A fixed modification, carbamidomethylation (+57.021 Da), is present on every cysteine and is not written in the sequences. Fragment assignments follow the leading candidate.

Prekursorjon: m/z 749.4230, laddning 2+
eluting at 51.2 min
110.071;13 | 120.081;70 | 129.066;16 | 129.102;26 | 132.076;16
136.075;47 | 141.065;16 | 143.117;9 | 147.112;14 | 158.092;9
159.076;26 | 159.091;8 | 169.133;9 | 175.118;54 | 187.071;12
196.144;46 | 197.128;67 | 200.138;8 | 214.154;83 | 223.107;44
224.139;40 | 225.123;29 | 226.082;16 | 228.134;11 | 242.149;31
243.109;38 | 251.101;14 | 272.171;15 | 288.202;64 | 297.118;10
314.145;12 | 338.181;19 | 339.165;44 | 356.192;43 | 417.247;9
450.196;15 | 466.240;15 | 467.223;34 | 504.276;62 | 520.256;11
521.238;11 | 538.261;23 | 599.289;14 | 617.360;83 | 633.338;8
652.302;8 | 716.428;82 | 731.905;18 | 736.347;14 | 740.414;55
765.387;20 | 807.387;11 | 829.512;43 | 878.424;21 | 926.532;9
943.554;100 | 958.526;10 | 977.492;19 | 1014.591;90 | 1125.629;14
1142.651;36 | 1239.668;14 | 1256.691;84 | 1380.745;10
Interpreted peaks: 158.092 (y1-NH3); 175.118 (y1); 200.138 (internal LN-CO); 214.154 (a2); 224.139 (b2-H2O); 225.123 (b2-NH3); 228.134 (internal LN); 242.149 (b2); 243.109 (internal NQ); 288.202 (y2); 314.145 (internal NQA); 338.181 (b3-H2O); 339.165 (b3-NH3); 356.192 (b3); 417.247 (y3); 466.240 (b4-H2O); 467.223 (b4-NH3); 504.276 (y4); 538.261 (b5-NH3); 617.360 (y5); 652.302 (b6-NH3); 716.428 (y6); 740.414 (p-H2O²⁺); 765.387 (b7-NH3); 829.512 (y7); 926.532 (y8-NH3); 943.554 (y8); 1014.591 (y9); 1125.629 (y10-NH3); 1142.651 (y10); 1239.668 (y11-NH3); 1256.691 (y11)
Peptide call: QLNQANLVISEIR [confident, 99%]
Modifications: none; Formula: C64H112N20O21; Mass error: +0.2 ppm; Cleavages seen: 11 of 12; Taxon: Phaeodactylum tricornutum; Order not fixed by the main ion series: Q1-L2

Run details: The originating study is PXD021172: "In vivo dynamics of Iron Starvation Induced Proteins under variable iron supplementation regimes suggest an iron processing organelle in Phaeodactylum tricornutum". The sample material stems from Phaeodactylum tricornutum. Enzymatic digestion was performed using trypsin. The experiment used Q Exactive Plus as its mass spectrometer.